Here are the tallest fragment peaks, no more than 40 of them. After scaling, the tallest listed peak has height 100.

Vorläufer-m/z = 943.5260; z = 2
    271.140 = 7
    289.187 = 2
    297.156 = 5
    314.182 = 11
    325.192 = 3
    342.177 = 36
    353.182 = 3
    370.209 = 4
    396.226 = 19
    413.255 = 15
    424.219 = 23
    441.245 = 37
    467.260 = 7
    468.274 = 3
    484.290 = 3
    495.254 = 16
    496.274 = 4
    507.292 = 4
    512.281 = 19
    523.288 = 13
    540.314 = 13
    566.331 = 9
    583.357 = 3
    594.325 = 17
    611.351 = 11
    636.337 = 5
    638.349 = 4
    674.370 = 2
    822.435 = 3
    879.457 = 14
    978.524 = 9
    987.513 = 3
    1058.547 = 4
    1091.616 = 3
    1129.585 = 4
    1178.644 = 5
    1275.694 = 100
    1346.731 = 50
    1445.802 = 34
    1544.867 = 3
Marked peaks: 271.140 [int. GNV] | 289.187 [y3] | 314.182 [a4] | 342.177 [b4] | 370.209 [int. GNVV] | 424.219 [b5-NH3] | 441.245 [b5] | 507.292 [y5] | 523.288 [b6-NH3] | 540.314 [b6] | 583.357 [a7] | 594.325 [b7-NH3] | 611.351 [b7] | 636.337 [y6] | 638.349 [y13++] | 822.435 [y8] | 879.457 [y9] | 978.524 [y10] | 1091.616 [y11] | 1178.644 [y12] | 1275.694 [y13] | 1346.731 [y14] | 1445.802 [y15] | 1544.867 [y16]
Peptide candidates: {"VAGNVVAPSLVGSVEFAAAK": "99%"}
PTMs: none
Formula: C85H140N22O26
Intensity explained: 78%
Cleavages seen: 12 of 19
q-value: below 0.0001
From protein: Carbonic anhydrase (MXAN_0617, Q1DEN8)
Measured neutral mass: 1885.037 Da
Order taken from the database: V1-N4, S13-V14, F16-A17, A18-K20

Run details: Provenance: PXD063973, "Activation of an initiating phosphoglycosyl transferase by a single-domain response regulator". The sample material stems from Myxococcus xanthus DK 1622. The study asks how the phosphorylated single-domain response regulator EpsW activates exopolysaccharide biosynthesis in Myxococcus xanthus. It compares whole-cell proteomes of an epsW deletion mutant and wild type, and uses MiniTurbo proximity labelling (mTurbo-EpsW versus an sfGFP-mTurbo control) in wild type, difE and difD difG mutant backgrounds to find EpsW interaction partners. Sample details: strain: DK1622 background; material: cells. The protease used was trypsin. Spectra from Orbitrap Exploris 480, fragmentation method HCD.